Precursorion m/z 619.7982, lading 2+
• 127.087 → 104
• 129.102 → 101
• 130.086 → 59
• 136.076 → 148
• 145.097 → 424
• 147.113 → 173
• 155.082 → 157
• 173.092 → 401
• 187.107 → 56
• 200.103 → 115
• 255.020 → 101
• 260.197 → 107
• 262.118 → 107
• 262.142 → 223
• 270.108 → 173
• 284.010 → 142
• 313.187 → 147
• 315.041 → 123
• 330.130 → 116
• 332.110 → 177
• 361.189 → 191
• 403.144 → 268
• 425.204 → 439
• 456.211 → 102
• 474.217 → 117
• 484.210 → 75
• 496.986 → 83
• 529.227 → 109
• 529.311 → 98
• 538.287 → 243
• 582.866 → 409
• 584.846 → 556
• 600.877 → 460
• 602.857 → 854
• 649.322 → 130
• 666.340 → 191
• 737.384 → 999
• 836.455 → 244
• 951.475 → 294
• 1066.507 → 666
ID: ATDDVAQIYDK (very strong)
Mods: none
Molecular formula: C53H83N13O21
Calculated monoisotopic mass: 1237.5826 Da
Precursor mass error: -0.6 ppm
Intensity explained: 62%
Bond coverage: 9 of 10
Source protein: CCR4-NOT transcription complex subunit 1 (CNOT1, A5YKK6)
Protein positions: 1604-1614
Measured neutral mass: 1237.582 Da
Order not fixed by the main ion series: A1-T2
Fragment matches: 737.384 is y6; 1066.507 is y9; 425.204 is y3; 145.097 is a2; 173.092 is b2; 951.475 is y8; 403.144 is b4; 836.455 is y7; 538.287 is y4; 262.142 is y2; 666.340 is y5; 332.110 is int(TDD); 270.108 is b3-18; 147.113 is y1; 155.082 is b2-18; 136.076 is Y immonium; 313.187 is int(AQI); 649.322 is y5-17; 330.130 is int(DDV); 200.103 is int(AQ); 129.102 is y1-18; 484.210 is b5-18; 130.086 is y1-17

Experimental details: The biological material was derived from Homo sapiens. How were the ions fragmented? By HCD.